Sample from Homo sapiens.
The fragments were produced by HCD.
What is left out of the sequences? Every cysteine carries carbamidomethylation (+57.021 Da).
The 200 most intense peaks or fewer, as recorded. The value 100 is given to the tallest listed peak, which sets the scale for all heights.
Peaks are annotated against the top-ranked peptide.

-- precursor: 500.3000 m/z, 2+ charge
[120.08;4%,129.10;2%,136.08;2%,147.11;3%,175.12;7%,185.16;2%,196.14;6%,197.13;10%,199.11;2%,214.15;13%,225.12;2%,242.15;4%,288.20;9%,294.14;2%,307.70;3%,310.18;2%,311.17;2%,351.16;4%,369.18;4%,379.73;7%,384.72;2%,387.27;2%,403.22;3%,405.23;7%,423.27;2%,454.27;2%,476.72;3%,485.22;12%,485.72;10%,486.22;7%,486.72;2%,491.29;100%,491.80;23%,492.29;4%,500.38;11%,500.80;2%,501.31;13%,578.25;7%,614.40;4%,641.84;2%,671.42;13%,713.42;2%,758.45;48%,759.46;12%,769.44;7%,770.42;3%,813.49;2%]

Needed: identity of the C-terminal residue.
R, arginine.

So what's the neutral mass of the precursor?
998.585 Da, obtained as 2 × (m/z − 1.00728).

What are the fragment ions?
175.12 is y1 +R; 288.20 is y2 +L; 387.27 is y3 +V; 614.40 is y5 +LN; 307.70 is y5(2+); 671.42 is y6 +G; 758.45 is y7 +S; 379.73 is y7(2+); 242.15 is b2 +QI; 225.12 is b2-NH3; 369.18 is b4-NH3; 214.15 is a2; 491.29 is precursor-H2O(2+); 491.80 is precursor-H2O(2+) 13C; 492.29 is precursor-H2O(2+) 13C2; 759.46 is y7 13C

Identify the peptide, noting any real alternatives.
QISGLNVLR
Reliability: 0.99

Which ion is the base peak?
m/z 491.29, ion precursor-H2O(2+), the whole peptide after loss of water.

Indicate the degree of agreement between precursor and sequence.
The error is -1.8 ppm relative to the theoretical m/z of 500.3009.

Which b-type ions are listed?
b2.